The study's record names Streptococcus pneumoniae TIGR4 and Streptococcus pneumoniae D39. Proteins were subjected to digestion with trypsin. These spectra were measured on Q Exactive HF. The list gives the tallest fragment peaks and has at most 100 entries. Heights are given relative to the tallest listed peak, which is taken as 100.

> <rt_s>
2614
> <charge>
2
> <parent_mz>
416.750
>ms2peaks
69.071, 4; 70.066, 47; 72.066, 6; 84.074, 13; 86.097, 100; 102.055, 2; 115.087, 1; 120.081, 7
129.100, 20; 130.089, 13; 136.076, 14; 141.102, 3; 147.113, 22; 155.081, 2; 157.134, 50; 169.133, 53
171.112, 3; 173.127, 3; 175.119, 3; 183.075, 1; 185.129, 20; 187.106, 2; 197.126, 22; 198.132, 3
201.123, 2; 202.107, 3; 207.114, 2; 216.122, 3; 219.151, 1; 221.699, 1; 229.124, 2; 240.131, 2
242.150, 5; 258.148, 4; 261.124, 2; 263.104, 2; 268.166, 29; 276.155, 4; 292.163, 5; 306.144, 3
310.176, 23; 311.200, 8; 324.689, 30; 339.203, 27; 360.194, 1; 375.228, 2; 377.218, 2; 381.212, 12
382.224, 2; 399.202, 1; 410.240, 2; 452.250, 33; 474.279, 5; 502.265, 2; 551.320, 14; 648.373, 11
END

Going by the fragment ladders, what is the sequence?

Taking the precursor at m/z 416.750 with its charge of 2+, we get a neutral mass of 831.485 Da.

y series, reading in from the C-terminus, initial value water plus a proton (19.018):
y1 147.113: +128.095 = K
y2 310.176: +163.063 = Y
y3 381.212: +71.036 = A
y4 452.250: +71.038 = A
y5 551.320: +99.070 = V
y6 648.373: +97.053 = P
Subtract the last y ion from the whole peptide (MH+): 184.12 = maybe A + L/I; order not shown

Sequence with mass gaps: [gap 184.12]PVAAYK.

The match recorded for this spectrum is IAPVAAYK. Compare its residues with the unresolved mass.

IA accounts for the 184.12 gap (calc. 184.121).
Total: 831.485 Da calculated, 831.485 Da from the precursor.

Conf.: 99%
Fragment assignments:
immonium P	70.066
immonium L/I	86.097
immonium Y	136.076
y(1)	147.113
a(2)	157.134
VA internal	171.112
b(2)	185.129
VAA internal	242.150
APV internal	268.166
y(2)-H2O	292.163
AAY internal	306.144
y(2)	310.176
y(6)^2	324.689
APVA internal	339.203
y(3)	381.212
y(4)	452.250
PVAAY internal	502.265
y(5)	551.320
y(6)	648.373